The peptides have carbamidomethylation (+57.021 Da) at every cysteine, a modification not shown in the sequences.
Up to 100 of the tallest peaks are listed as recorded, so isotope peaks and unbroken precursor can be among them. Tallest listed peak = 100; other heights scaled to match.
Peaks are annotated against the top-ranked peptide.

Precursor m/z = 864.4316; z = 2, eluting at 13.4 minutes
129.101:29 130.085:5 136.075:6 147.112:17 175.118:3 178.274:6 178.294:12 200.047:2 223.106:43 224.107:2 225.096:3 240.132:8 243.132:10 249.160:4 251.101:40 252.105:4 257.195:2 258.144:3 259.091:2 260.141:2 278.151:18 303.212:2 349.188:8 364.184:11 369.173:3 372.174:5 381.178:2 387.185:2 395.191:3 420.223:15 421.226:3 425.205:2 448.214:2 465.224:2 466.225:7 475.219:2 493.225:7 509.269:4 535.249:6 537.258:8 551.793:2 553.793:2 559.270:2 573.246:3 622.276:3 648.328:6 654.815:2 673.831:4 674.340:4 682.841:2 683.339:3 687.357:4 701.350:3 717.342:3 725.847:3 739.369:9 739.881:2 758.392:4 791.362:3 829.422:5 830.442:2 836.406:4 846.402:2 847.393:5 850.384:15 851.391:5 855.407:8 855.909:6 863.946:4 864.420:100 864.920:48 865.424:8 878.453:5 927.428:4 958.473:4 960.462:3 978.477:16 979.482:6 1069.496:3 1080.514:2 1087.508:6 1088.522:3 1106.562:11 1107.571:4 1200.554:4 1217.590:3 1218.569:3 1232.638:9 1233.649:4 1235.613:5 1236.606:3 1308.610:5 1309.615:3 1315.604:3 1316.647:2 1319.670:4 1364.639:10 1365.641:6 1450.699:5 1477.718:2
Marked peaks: 147.112 y1; 278.151 y2; 349.188 y3; 420.223 y4; 535.249 y5; 648.328 y6; 850.384 y8; 978.477 y9; 1106.562 y10; 553.793 y10 2+; 1235.613 y11; 682.841 y12 2+; 739.369 y13 2+; 251.101 b2; 364.184 b3; 493.225 b4; 622.276 b5; 878.453 b7; 1080.514 b9; 1308.610 b11; 654.815 b11 2+; 1450.699 b13; 725.847 b13 2+; 791.362 b14 2+; 129.101 y1-H2O; 130.085 y1-NH3; 260.141 y2-H2O; 960.462 y9-H2O; 1217.590 y11-H2O; 673.831 y12-H2O 2+; 475.219 b4-H2O; 717.342 b13-NH3 2+; 223.106 a2; 855.407 prec-H2O 2+; 864.420 prec 2+; 240.132 internal EK-H2O; 243.132 internal IE; 257.195 internal KK; 258.144 internal EK; 259.091 internal EE; 369.173 internal EEK-H2O; 372.174 internal IEE; 387.185 internal EEK; 136.075 imm Y; 224.107 a2 isotope; 252.105 b2 isotope; 421.226 y4 isotope; 683.339 y12 2+ isotope; 851.391 y8 isotope; 855.909 prec-H2O 2+ isotope; 864.920 prec 2+ isotope; 865.424 prec 2+ 2nd isotope; 979.482 y9 isotope; 1107.571 y10 isotope; 1236.606 y11 isotope; 1309.615 b11 isotope
Proposed sequence: SYIEEKKSDLDAAMK
Est. probability: 0.99
Elemental formula: C74H122N18O27S
Calculated monoisotopic mass: 1726.8448 Da
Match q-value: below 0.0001
Precursor neutral mass: 1726.849 Da
Residues the ladder does not order: S1-Y2, S8-D9

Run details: This sample is of Mus musculus origin. The study asks how the NMD endonuclease SMG6 acts in male germ cells and whether it links to the chromatoid body and the piRNA pathway. Testis lysates from adult mice were immunoprecipitated with anti-SMG6, anti-SMG7 or rabbit IgG control, and the bound proteins were identified by mass spectrometry. Recorded for this sample: material: chromatoid body from testis; genotype: control (Smg6 floxed, Ngn3-Cre negative); extract: DDX4 immunoprecipitation (chromatoid body isolation). Enzyme: trypsin. These are HCD spectra acquired on LTQ Orbitrap Elite.